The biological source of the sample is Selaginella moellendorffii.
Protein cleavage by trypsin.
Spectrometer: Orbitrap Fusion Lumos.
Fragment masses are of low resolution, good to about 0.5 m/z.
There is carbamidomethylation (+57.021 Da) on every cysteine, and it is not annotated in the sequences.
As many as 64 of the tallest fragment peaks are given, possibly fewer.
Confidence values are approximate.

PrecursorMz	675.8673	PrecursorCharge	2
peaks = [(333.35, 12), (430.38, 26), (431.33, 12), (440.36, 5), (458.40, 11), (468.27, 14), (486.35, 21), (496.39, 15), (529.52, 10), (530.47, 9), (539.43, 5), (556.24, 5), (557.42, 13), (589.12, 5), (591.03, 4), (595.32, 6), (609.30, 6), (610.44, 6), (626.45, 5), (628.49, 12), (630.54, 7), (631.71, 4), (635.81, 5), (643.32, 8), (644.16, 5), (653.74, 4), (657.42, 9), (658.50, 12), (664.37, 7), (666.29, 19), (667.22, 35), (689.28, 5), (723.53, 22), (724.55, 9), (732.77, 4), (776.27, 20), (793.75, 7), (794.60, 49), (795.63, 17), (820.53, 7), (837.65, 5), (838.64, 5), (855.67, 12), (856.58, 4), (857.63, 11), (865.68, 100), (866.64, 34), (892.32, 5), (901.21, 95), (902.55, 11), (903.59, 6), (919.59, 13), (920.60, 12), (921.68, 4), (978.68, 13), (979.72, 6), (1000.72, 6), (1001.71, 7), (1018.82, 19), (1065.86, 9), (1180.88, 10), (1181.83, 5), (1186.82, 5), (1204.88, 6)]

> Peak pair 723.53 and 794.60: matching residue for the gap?
Spacing 71.07 -> alanine (A), residue mass 71.04.

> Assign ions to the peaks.
- 333.35: y3
- 496.39: y4
- 723.53: y6
- 794.60: y7
- 865.68: y8
- 978.68: y9
- 1065.86: y10
- 1180.88: y11
- 591.03: y11(2+)
- 626.45: y12(2+)
- 486.35: b5
- 557.42: b6
- 628.49: b7
- 855.67: b9
- 1204.88: b12
- 468.27: b5-H2O
- 539.43: b6-H2O
- 610.44: b7-H2O
- 837.65: b9-H2O
- 1000.72: b10-H2O
- 1001.71: b10-NH3
- 1186.82: b12-H2O
- 458.40: a5
- 667.22: precursor-H2O(2+)
- 724.55: y6 13C
- 795.63: y7 13C
- 856.58: b9 13C
- 866.64: y8 13C
- 979.72: y9 13C
- 1181.83: y11 13C

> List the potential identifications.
{"VADSIAANLYSVK": "99%"}

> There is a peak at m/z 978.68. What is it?
That peak, m/z 978.68, is y9: the last 9 residues (IAANLYSVK), charge 1+.

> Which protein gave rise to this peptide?
Photosystem II stability/assembly factor (SELMODRAFT_228809, D8SFG9), residues 369 to 381 (other genes whose proteins hold it: 1).

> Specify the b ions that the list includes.
b5, b6, b7, b9 and b12.